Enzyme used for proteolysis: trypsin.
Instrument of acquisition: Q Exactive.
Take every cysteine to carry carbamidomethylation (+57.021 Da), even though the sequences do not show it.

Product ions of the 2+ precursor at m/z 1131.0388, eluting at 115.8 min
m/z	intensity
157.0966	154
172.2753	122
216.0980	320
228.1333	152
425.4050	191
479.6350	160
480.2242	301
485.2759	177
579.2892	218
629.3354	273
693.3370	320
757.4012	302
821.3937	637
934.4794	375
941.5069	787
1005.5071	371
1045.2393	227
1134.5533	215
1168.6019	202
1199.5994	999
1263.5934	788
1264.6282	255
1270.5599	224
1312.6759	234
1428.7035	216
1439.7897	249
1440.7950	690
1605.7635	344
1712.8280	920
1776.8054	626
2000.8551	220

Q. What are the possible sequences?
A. GVTNIGNNDIEEALQNVSM[Oxidation]AR 0.99

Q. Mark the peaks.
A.
y4 480.22
y5 579.29
y6 693.34
y7 821.39
y8 934.48
y9 1005.51
y10 1134.55
y11 1263.59
y14 1605.76
y16 1776.81
b2 157.10
b5 485.28
y6-CH4SO 629.34
y11-CH4SO 1199.60
y12-CH4SO 1312.68
y16-CH4SO 1712.83
internal TN 216.10
internal NI 228.13